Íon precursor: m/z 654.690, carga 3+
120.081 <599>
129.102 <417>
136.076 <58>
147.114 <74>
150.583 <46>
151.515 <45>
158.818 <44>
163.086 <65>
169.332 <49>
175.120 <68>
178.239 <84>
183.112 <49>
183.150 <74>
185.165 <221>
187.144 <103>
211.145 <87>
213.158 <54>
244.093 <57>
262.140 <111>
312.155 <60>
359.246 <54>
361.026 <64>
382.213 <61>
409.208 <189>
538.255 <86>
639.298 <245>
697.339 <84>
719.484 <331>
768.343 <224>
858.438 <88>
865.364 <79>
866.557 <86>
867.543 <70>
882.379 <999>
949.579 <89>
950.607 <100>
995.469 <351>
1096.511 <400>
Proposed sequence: VLKPLPAFTLNETEFDK (0.99)
Formula: C92H144N20O27 | Theoretical neutral mass: 1961.0510 Da | Bond coverage: 11 of 16 | Stretches of unproven order: V1-L2, K3-A7
Ions assigned: y1 147.114; y2 262.140; y3 409.208; y4 538.255; y5 639.298; y6 768.343; y7 882.379; y8 995.469; y9 1096.511; b2 213.158; b7 719.484; b8 866.557; y1-H2O 129.102; y7-NH3 865.364; y12-H2O^2 697.339; b4-NH3^2 211.145; b9-H2O 949.579; a2 185.165; int NE 244.093; immonium F 120.081

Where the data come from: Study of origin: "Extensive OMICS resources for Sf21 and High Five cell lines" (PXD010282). The study's record names Spodoptera frugiperda and Trichoplusia ni. Sample conditions: strain: High Five; material: cells; extract: tryptic peptides, high pH reversed-phase prefractionated; method: MaxQuant Andromeda peak list, HCD FTMS. Cleavage enzyme: trypsin. The peak lists were processed by MaxQuant, which moves fragments of known charge to their 1+ m/z.